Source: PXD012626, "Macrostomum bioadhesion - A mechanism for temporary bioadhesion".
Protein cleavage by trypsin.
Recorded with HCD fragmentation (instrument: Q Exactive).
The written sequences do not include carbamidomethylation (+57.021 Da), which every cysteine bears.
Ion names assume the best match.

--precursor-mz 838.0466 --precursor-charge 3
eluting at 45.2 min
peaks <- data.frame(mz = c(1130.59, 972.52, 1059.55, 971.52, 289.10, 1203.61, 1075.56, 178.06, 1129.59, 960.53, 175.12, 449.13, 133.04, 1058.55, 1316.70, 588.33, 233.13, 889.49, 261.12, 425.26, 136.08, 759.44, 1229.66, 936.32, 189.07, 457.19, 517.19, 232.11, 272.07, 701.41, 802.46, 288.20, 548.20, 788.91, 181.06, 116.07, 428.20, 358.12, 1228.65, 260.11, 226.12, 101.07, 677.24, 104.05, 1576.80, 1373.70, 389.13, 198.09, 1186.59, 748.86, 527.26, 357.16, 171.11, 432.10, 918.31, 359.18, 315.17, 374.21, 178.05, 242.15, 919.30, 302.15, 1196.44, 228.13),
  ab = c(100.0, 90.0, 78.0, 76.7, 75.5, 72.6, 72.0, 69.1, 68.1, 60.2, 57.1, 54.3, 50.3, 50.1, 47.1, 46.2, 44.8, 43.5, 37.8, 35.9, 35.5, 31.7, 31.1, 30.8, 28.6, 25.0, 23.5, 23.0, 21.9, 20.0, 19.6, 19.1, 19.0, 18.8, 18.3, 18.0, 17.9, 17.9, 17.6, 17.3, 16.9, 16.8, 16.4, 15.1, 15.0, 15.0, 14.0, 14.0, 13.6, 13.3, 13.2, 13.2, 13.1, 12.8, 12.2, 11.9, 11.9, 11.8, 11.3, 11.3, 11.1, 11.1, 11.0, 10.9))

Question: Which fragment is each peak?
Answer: y1 (175.12) | y2 (288.20) | y3 (425.26) | y4 (588.33) | y5 (701.41) | y6 (802.46) | y7 (889.49) | y8 (960.53) | y9 (1075.56) | y10 (1203.61) | y11 (1316.70) | y13 (1576.80) | y13++ (788.91) | b2 (289.10) | b3 (449.13) | b4 (548.20) | b5 (677.24) | b8 (936.32) | b10 (1196.44) | y10-NH3 (1186.59) | b2-NH3 (272.07) | b3-NH3 (432.10) | b8-H2O (918.31) | b8-NH3 (919.30) | a1 (133.04) | CV-CO internal (232.11) | PY-CO internal (233.13) | LQ internal (242.15) | CV internal (260.11) | PY internal (261.12) | PYL internal (374.21) | EGSD internal (389.13) | imm(Q) (101.07) | imm(Y) (136.08)

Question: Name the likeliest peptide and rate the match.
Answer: CQCVEGSDPYLQDASTLYHIR, 99%
Apparently also in the isolation window: MGLGSVASPDTGALLER, charge 2, m/z 837.43; its peaks: b2 (189.07) | b3 (302.15) | b4 (359.18) | y7 (759.44) | y9 (971.52) | y10 (1058.55) | y11 (1129.59) | y12 (1228.65)